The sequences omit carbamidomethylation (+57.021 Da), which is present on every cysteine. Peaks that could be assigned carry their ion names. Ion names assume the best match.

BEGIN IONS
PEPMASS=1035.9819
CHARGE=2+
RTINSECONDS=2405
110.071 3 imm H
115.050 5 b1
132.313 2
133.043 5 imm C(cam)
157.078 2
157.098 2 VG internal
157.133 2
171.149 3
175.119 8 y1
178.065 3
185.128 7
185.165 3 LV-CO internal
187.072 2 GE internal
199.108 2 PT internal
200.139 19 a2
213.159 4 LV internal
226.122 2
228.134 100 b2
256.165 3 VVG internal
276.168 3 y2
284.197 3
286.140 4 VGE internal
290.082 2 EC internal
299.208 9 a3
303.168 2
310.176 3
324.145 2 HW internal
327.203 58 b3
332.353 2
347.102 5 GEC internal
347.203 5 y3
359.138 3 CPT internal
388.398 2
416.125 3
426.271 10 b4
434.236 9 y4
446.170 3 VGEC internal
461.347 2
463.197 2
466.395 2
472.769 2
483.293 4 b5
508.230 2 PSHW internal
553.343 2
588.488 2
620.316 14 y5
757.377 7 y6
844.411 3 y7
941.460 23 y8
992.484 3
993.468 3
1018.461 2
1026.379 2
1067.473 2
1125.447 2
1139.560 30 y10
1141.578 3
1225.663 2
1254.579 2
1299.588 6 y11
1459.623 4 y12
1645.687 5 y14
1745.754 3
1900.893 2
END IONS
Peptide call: [+43.0058]-ALVVGECCPTPSHWSATR, very strong, 99%
Mods: carbamylation on the N-terminus; Calculated monoisotopic mass: 2069.9411 Da; Precursor error: +3.9 ppm; Backbone bonds with an ion: 16 of 17; Source protein: Multifunctional protein CAD (CAD, P27708); Species: Homo sapiens

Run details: Species sampled: Homo sapiens. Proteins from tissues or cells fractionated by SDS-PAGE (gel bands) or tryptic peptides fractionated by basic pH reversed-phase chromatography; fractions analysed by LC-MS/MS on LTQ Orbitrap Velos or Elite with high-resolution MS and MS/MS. Recorded for this sample: clinical group: histologically normal; time: adult; material: monocytes; extract: basic reversed-phase peptide fractionation; method: basic reversed-phase fractionation, LTQ Orbitrap Velos; fraction: 10. Fragmentation mode: HCD.